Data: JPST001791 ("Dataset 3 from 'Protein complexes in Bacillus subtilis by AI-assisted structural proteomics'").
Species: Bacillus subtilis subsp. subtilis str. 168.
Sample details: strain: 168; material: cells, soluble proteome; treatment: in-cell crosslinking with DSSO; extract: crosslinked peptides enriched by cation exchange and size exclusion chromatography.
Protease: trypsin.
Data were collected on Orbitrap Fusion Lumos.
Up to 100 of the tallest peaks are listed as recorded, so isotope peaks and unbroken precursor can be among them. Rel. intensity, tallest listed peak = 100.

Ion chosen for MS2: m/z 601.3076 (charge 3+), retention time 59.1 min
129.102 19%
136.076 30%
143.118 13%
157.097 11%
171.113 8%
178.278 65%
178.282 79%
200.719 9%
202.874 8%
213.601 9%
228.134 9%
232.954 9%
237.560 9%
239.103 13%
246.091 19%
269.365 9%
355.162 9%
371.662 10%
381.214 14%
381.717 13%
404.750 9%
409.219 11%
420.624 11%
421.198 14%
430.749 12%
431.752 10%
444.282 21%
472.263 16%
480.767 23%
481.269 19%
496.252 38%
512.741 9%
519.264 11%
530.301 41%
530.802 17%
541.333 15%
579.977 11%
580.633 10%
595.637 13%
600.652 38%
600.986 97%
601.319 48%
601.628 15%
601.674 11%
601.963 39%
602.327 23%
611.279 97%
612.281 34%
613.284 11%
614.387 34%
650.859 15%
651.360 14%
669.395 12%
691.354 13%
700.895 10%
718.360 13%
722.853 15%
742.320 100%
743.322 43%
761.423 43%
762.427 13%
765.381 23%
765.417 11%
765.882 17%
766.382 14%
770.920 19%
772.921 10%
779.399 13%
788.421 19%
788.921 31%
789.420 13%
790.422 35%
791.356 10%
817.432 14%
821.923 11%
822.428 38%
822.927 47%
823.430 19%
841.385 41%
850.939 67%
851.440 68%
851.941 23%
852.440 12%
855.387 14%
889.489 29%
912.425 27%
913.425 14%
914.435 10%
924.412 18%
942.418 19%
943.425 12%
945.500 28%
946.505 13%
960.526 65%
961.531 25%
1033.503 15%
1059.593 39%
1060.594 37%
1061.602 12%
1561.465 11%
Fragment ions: y3 (409.219), y4 (496.252), y5 (611.279), y6 (742.320), y6^2 (371.662), y7 (841.385), y7^2 (421.198), y8 (912.425), y15^2 (765.381), y16^2 (821.923), b8 (691.354), b9 (790.422), b10 (889.489), b11 (960.526), b11^2 (480.767), b12 (1059.593), b12^2 (530.301), a9 (762.427), int(IGG) (228.134), b11^2 isotope (481.269), b12^2 isotope (530.802), y5 isotope (612.281), y5 2nd isotope (613.284), y6 isotope (743.322), y15^2 isotope (765.882), y15^2 2nd isotope (766.382), y16^2 isotope (822.428), y16^2 2nd isotope (822.927), y16^2 3rd isotope (823.430), y8 isotope (913.425), y8 2nd isotope (914.435), b11 isotope (961.531), b12 isotope (1060.594), b12 2nd isotope (1061.602)
Candidates, best first: {"GTIGGHPAVVAVMDSSFR as its M+1 isotope": 0.90}
Modified residues: none
Theoretical neutral mass: 1799.8989 Da
Backbone bonds with an ion: 10 of 17
Measured neutral mass: 1800.901 Da (M+1 peak)